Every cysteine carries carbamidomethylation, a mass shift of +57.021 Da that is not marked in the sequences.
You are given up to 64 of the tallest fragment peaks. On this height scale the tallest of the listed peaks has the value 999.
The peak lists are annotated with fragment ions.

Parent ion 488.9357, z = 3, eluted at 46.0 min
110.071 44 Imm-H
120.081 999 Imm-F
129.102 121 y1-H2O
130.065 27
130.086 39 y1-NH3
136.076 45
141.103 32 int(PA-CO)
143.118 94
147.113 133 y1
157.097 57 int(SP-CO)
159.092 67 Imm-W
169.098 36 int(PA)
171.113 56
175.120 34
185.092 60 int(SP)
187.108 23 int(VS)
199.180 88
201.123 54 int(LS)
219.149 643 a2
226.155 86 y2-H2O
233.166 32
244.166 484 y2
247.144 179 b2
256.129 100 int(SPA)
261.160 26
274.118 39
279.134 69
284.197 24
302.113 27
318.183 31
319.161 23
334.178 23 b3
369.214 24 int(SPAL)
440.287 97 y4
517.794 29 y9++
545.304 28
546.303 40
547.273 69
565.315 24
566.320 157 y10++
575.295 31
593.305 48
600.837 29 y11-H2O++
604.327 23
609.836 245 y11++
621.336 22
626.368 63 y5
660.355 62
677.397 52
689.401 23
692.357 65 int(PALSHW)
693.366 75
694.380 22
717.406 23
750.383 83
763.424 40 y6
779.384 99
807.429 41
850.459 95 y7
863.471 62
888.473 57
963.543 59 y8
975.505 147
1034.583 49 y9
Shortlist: {"FVSPALSHWPVPK": 0.90}
PTMs: none | Elemental formula: C72H105N17O16 | Error: -4.9 ppm | Backbone bonds with an ion: 10 of 12 | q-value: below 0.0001 | Neutral mass: 1463.785 Da

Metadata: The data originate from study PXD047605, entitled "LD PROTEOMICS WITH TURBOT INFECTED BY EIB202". The analysed material came from Scophthalmus maximus. Sample details: material: liver lipid droplets; time: 48 hours post-injection; treatment: PBS injection (control). Proteolysis was carried out with trypsin. Acquired on Q Exactive HF with HCD.